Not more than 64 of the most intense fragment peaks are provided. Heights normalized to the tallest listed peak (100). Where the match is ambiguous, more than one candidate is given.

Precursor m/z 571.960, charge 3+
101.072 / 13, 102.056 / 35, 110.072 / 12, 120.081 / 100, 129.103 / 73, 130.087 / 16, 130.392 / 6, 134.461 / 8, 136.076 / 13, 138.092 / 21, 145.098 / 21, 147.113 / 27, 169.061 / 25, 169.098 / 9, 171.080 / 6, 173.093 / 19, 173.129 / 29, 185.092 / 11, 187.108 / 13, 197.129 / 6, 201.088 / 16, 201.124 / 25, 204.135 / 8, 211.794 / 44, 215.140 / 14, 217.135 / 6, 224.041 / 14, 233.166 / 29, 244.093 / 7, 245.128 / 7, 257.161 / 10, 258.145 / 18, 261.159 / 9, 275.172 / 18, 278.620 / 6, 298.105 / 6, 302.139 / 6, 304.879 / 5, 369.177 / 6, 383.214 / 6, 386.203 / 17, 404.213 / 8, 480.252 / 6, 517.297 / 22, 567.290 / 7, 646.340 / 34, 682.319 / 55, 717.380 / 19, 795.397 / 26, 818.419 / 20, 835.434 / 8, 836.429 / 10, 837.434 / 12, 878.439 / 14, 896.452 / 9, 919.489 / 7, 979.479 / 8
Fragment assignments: y_1 +K 147.113 | y_2 +Q 275.172 | y_3 +E 404.213 | y_4 +I 517.297 | y_5 +E 646.340 | y_6 +A 717.380 | y_7 +T 818.419 | y_8 +T 919.489 | b_2 +AN(-17.03) 169.061 | b_3 +E 298.105 | b_5 +IR 567.290 | b_6 +D 682.319 | b_7 +L 795.397 | b_8 +T 896.452 | y_1-H2O 129.103 | y_1-NH3 130.087 | y_2-H2O 257.161 | y_2-NH3 258.145 | y_3-H2O 386.203 | b_8-H2O 878.439 | b_9-H2O 979.479 | Imm-Q 101.072 | Imm-E 102.056
Best match: AN(-17.03)EIRDLTTAEIEQK, 70%
Neutral mass: 1712.858 Da

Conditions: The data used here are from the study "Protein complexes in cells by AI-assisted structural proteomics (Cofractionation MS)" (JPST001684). Species: Bacillus subtilis subsp. subtilis str. 168. The sample: strain: 168. The proteins underwent trypsin digestion. Data were collected on Q Exactive.